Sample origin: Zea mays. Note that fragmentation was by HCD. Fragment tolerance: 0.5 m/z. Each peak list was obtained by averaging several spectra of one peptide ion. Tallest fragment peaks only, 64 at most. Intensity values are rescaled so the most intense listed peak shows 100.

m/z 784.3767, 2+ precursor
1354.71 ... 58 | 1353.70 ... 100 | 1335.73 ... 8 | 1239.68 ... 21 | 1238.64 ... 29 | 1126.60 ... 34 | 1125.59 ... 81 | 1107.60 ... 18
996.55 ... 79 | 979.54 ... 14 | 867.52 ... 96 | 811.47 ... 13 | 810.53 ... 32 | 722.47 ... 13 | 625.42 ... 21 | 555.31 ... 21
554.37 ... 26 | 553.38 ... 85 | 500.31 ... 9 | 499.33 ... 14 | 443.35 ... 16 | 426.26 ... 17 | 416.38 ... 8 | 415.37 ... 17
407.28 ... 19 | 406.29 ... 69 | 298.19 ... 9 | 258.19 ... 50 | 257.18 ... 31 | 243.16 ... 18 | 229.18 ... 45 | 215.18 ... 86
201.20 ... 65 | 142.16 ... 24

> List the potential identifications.
TIDLEEGWAFMQK, confident, 99%

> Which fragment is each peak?
* 215.18 = b2
* 257.18 = y2-H2O
* 258.19 = y2-NH3
* 406.29 = y3
* 407.28 = y3 isotope
* 415.37 = a4
* 426.26 = b4-NH3
* 443.35 = b4
* 553.38 = y4
* 810.53 = y6
* 811.47 = y6 isotope
* 867.52 = y7
* 979.54 = y8-NH3
* 996.55 = y8
* 1107.60 = y9-H2O
* 1125.59 = y9
* 1126.60 = y9 isotope
* 1238.64 = y10
* 1239.68 = y10 isotope
* 1335.73 = y11-H2O
* 1353.70 = y11
* 1354.71 = y11 isotope